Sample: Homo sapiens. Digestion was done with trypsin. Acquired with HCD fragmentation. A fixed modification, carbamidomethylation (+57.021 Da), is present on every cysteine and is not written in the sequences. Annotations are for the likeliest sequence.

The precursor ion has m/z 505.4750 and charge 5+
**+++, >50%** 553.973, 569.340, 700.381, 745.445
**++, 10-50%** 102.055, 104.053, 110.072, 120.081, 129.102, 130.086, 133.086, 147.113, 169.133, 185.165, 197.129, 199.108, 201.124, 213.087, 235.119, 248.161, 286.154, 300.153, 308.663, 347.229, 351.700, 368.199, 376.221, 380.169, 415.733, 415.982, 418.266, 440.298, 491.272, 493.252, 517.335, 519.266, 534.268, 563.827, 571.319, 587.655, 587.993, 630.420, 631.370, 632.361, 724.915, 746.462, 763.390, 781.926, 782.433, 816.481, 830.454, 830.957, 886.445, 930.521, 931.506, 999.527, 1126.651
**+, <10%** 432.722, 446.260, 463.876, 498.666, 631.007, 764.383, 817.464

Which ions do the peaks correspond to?
102.055 immonium E
110.072 immonium H
120.081 immonium F
129.102 y1-H2O+
130.086 y1-NH3+
147.113 y1+
235.119 b2+
300.153 b6-NH3++
308.663 b6++
376.221 y11+++
432.722 b8++
446.260 y4+
491.272 a5+
519.266 b5+
534.268 internal-PDLAH
553.973 y16+++
563.827 y11++
587.655 y17+++
587.993 y17+++ M+1
631.370 y6+
632.361 y12++
763.390 b7+
781.926 y15++
782.433 y15++ M+1
830.454 y16++
830.957 y16++ M+1
930.521 y9+
1126.651 y11+

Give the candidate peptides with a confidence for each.
PHINGPFTPDLAHPVAEVGKVAEK
Estimated confidence: confident

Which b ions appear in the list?
b2, b5, b6, b7 and b8.

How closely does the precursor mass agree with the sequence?
The calculated m/z is 505.4729, so the error is +4.1 ppm.